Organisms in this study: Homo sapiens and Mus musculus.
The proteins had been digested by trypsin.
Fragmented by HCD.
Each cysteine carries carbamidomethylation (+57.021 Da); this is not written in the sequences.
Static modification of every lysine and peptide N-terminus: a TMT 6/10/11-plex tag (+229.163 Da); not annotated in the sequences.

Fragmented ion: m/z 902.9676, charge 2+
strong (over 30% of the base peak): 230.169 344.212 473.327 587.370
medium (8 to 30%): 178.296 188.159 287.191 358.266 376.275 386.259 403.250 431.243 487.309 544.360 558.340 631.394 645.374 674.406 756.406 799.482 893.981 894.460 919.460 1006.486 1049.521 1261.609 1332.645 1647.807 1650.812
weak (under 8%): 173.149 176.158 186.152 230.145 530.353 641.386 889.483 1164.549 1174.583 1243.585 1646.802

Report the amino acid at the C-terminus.
K (lysine).

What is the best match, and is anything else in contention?
1. NSPLDCGSASPNK (very high)

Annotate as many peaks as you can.
y1 (376.275), y3 (587.370), y4 (674.406), y8 (1049.521), y9 (1164.549), b1 (344.212), b2 (431.243), b4 (641.386), b5 (756.406), y1-H2O (358.266), a2 (403.250), cleaved tag (230.169)

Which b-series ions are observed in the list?
b1, b2, b4 and b5.

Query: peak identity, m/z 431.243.
Peak m/z 431.243 -> b2: the first 2 residues (NS), charge 1+.

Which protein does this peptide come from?
Ankyrin repeat domain-containing protein 17 (ANKRD17, O75179, Homo sapiens), residues 2058 to 2070 (shared; other genes: 1).

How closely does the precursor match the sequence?
A theoretical m/z of 902.9668 puts the error at +0.9 ppm.